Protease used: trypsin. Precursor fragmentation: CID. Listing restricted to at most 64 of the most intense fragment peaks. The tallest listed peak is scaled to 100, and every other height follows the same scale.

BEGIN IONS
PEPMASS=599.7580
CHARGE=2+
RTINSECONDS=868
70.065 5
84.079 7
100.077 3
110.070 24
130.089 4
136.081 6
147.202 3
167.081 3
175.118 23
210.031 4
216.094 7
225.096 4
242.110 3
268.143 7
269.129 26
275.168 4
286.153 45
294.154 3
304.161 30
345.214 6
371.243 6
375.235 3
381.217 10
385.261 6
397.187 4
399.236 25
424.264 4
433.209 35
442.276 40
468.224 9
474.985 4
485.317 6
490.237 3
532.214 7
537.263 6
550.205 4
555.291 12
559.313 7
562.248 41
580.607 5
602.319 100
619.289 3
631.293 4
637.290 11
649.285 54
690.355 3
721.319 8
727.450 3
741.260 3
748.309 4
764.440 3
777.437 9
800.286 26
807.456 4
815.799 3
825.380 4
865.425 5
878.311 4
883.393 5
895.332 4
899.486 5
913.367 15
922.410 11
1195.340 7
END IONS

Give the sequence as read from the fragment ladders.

The precursor at m/z 599.7580 with charge 2+ has a neutral mass of 1197.501 Da.

Starting from water plus a proton (19.018), the y series reads from the C-terminus:
y1 175.118: +156.100 = R
y2 304.161: +129.043 = E
y3 433.209: +129.048 = E
y4 562.248: +129.039 = E
y5 649.285: +87.037 = S
y6 800.286: +151.001 = C(+47.98)
y7 913.367: +113.081 = L/I
Beyond the last y ion, up to the whole peptide (MH+): 285.14 = a gap (could be E + R, or V + W, in either order)

b series, reading in from the N-terminus, initial value a proton (1.007):
b2 286.153: +285.146 = a gap (could be E + R, or V + W, in either order)
b3 399.236: +113.083 = L/I
b? 895.332: +496.096 = residues left unassigned
End of the b ladder to MH+ - H2O: 285.17 = a gap (could be V + W, in either order)

From these steps alone: [gap 285.146]LC[Trioxidation]SEEER. L is written for L/I.

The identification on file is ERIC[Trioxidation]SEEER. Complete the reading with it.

285.146 Da is ER, whose residues add up to 285.144.
Total: 1197.493 Da calculated, 1197.501 Da from the precursor.

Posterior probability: 90%
Ions assigned: y1 = 175.118, b2-H2O = 268.143, b2-NH3 = 269.129, b2 = 286.153, y2 = 304.161, a3 = 371.243, b3 = 399.236, y3 = 433.209, b4-H2O = 532.214, y4 = 562.248, y5 = 649.285, y6 = 800.286, b7-NH3 = 878.311, b7 = 895.332, y7 = 913.367